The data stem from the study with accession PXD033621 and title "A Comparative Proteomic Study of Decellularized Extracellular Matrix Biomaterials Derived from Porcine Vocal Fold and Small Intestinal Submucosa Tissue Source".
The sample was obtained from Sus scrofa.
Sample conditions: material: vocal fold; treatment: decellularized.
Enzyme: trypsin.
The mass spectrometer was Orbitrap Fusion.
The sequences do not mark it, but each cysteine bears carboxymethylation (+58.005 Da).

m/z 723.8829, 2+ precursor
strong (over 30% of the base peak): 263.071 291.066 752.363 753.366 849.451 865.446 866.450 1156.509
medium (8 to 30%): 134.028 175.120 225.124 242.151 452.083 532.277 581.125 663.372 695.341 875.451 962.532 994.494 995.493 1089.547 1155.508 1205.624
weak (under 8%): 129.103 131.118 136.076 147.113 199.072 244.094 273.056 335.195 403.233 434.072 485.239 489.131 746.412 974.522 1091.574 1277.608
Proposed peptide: LQNEIWSQISTK
Estimated confidence: near certain
Modified residues: none
Molecular formula: C64H103N17O21
Precursor error: -0.1 ppm
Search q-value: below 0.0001
Order not fixed by the main ion series: L1-Q2, S7-I9, S10-T11
Peak annotations:
| m/z | ion |
|---|---|
| 129.103 | y1-H2O |
| 147.113 | y1 |
| 225.124 | b2-NH3 |
| 242.151 | b2 |
| 335.195 | y3 |
| 485.239 | b4 |
| 663.372 | y6 |
| 849.451 | y7 |
| 962.532 | y8 |
| 1091.574 | y9 |
| 1205.624 | y10 |